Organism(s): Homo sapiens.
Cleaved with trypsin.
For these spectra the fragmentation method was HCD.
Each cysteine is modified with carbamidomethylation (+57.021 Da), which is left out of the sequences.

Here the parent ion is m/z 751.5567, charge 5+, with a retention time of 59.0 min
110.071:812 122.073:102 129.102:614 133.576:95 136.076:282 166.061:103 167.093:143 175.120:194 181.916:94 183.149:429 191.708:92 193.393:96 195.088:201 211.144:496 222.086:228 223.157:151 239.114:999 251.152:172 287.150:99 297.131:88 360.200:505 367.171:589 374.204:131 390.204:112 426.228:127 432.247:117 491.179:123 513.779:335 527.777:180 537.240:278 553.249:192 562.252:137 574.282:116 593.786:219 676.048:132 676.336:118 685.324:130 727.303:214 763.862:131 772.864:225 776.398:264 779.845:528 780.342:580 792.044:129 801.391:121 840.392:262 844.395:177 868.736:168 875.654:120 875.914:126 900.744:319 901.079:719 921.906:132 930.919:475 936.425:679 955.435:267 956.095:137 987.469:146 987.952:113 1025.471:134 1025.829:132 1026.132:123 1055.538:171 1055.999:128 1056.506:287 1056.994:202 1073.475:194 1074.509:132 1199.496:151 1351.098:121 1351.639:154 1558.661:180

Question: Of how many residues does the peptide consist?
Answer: Length: 31 residues.

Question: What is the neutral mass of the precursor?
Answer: Using (m/z − 1.00728) × 5, the mass is 3752.747 Da.

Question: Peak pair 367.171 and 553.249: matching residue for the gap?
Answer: Measured gap 186.078 versus residue mass 186.079: a match to tryptophan (W).

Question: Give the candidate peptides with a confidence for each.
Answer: {"THQWKPLYPDDYVHISSKPCDLHCTTVDGQR": "99%"}

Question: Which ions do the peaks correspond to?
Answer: 239.114 [b2], 110.071 [Imm-H], 901.079 [y23 3+ M+1], 936.425 [y8], 367.171 [b3], 780.342 [y13 2+ M+1], 779.845 [y13 2+], 360.200 [y3], 211.144 [int(PL)], 930.919 [y16 2+], 183.149 [int(PL-CO)], 900.744 [y23 3+], 1056.506 [y18 2+ M+1], 136.076 [Imm-Y], 537.240 [y9 2+], 776.398 [y7], 772.864 [b12 2+], 593.786 [y10 2+], 727.303 [int(PDDYVH)], 175.120 [y1], 1073.475 [y9], 553.249 [b4], 1558.661 [y13], 527.777 [b8 2+], 251.152 [int(HI)], 223.157 [int(HI-CO)], 987.469 [y17 2+], 921.906 [y16-H2O 2+], 763.862 [b12-H2O 2+], 1055.999 [y18 2+], 491.179 [int(YPDD)]